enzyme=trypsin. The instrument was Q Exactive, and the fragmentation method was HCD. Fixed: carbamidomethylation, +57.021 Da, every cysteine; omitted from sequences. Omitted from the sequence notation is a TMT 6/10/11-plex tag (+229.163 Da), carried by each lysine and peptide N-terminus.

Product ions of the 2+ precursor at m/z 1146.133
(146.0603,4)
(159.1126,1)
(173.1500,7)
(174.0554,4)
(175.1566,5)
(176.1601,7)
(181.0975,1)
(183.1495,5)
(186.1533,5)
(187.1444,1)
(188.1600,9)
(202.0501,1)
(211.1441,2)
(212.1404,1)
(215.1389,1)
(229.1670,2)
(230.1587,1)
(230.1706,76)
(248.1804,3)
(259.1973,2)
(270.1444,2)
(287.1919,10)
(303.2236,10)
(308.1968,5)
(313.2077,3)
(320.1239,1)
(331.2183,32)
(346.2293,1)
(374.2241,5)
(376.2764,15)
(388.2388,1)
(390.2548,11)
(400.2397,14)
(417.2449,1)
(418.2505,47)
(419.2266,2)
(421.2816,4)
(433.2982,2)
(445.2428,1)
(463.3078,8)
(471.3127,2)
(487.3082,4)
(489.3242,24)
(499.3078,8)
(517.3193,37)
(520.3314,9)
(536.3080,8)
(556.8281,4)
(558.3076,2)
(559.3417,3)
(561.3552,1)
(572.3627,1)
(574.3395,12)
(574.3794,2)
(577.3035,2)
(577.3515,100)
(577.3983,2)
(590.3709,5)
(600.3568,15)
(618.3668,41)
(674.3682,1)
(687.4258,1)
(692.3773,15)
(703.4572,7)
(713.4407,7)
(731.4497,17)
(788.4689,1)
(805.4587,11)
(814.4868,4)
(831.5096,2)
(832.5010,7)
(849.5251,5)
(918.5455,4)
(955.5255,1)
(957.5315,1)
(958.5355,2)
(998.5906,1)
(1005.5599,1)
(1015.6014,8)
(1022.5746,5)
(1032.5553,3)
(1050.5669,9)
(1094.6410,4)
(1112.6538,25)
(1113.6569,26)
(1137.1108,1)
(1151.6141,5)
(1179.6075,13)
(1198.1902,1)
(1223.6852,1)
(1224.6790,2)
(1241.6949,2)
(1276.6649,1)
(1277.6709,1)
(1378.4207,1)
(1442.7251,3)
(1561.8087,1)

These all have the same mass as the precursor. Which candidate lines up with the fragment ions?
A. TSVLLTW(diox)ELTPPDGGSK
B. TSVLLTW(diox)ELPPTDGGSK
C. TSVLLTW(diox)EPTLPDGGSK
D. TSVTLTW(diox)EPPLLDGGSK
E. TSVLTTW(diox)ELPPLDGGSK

D (TSVTLTW(diox)EPPLLDGGSK).

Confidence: 0.90
Matched peaks:
mz,ion
376.2764,y1
463.3078,y2
520.3314,y3
577.3515,y4
692.3773,y5
805.4587,y6
918.5455,y7
1015.6014,y8
1112.6538,y9
556.8281,y9²⁺
1241.6949,y10
331.2183,b1
418.2505,b2
517.3193,b3
618.3668,b4
731.4497,b5
832.5010,b6
1050.5669,b7
1179.6075,b8
1276.6649,b9
559.3417,y4-H2O
674.3682,y5-H2O
1094.6410,y9-H2O
1223.6852,y10-H2O
1224.6790,y10-NH3
400.2397,b2-H2O
499.3078,b3-H2O
600.3568,b4-H2O
713.4407,b5-H2O
814.4868,b6-H2O
1032.5553,b7-H2O
303.2236,a1
390.2548,a2
489.3242,a3
590.3709,a4
703.4572,a5
1022.5746,a7
1151.6141,a8
183.1495,PL-CO internal
187.1444,TL-CO internal
211.1441,PL internal
215.1389,TL internal
308.1968,PPL internal
320.1239,TW(diox) internal
421.2816,PPLL internal
536.3080,PPLLD internal
230.1706,whole tag
1113.6569,y9 iso1
1277.6709,b9 iso1